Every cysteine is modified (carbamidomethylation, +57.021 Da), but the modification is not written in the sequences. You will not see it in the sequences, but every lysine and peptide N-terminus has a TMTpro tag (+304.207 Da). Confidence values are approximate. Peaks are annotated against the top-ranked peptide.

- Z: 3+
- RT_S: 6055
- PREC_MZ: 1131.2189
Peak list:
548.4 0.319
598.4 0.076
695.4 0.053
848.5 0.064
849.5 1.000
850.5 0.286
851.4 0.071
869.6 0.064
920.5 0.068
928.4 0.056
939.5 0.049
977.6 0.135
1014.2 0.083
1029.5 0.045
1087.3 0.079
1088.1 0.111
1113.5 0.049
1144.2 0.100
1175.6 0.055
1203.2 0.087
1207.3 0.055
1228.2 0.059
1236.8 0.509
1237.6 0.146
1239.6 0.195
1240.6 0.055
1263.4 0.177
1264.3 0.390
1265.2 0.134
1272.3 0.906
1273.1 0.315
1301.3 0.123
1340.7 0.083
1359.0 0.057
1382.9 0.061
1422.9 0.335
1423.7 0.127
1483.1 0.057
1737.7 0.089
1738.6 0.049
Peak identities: 548.4 [y2 +PK], 695.4 [y3 +F], 849.5 [y5 +PG], 920.5 [y6 +A], 977.6 [y7 +G], 928.4 [b6], 1029.5 [b7 +T], 1737.7 [b13], 869.6 [b13 2+], 1014.2 [b16 2+ +SAM], 1087.3 [b17 2+ +F], 1144.2 [b18 2+ +L], 1236.8 [b20 2+ +QG], 1272.3 [b21 2+ +A], 1422.9 [b24 2+ +PGF], 939.5 [b15-H2O 2+], 1263.4 [b21-H2O 2+], 1175.6 [a9], 850.5 [y5 isotope], 1738.6 [b13 isotope]
Match: ACDGGYTSSCFNLSAMFLQGAPGFPK (90%)
Formula: C138[13C]14H229N33[15N]4O44S3
Explained intensity: 66%
Protein: Cytochrome c oxidase assembly factor 7 (COA7, Q96BR5)
Residues: 141-166
Taxon: Homo sapiens
Neutral mass: 3390.635 Da
Order not fixed by the main ion series: A1-Y6, S8-L13, S14-M16, P22-G23, P25-K26

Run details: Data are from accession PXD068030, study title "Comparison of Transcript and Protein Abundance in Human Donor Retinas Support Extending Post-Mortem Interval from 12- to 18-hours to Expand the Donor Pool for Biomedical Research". Species sampled: Homo sapiens. The sample: material: retina (macular punch inferior to fovea); mixed in multiplex: post-mortem interval 12 h and 18 h, 7 donors; fraction: high pH fraction 34% acetonitrile. Peptides were produced with trypsin as the protease. Instrument = Orbitrap Eclipse; fragmentation = CID. MS2 resolution: low (0.5 m/z tolerance).